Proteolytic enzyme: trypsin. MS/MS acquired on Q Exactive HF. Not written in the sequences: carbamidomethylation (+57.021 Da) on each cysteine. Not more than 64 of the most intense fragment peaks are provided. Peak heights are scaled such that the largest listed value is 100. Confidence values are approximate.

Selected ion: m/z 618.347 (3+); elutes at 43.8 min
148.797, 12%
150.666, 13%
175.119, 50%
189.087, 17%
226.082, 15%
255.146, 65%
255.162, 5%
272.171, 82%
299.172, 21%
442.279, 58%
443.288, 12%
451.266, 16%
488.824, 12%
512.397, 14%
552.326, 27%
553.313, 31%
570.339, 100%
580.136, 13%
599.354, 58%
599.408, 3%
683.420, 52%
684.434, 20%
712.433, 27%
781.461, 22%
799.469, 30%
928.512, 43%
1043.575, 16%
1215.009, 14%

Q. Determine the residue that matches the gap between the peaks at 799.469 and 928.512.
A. Taking the difference yields 129.043, in agreement with glutamate (E), residue mass 129.043.

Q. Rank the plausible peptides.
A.
1. LTRLDLSENQIQGIPR: very strong

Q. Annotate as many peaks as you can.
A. {"175.119": "y(1)", "272.171": "y(2)", "442.279": "y(4)", "570.339": "y(5)", "683.420": "y(6)", "599.354": "b(5)", "712.433": "b(6)", "799.469": "b(7)", "928.512": "b(8)", "255.146": "y(2)-NH3", "553.313": "y(5)-NH3", "781.461": "b(7)-H2O", "299.172": "internal IQG"}

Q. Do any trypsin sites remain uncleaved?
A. Missed cleavage count: 1; located after R3.

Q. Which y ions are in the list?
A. y1, y2, y4, y5 and y6.

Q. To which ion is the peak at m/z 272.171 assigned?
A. m/z 272.171 is assigned as y(2), that is, the last 2 residues (PR), charge 1+.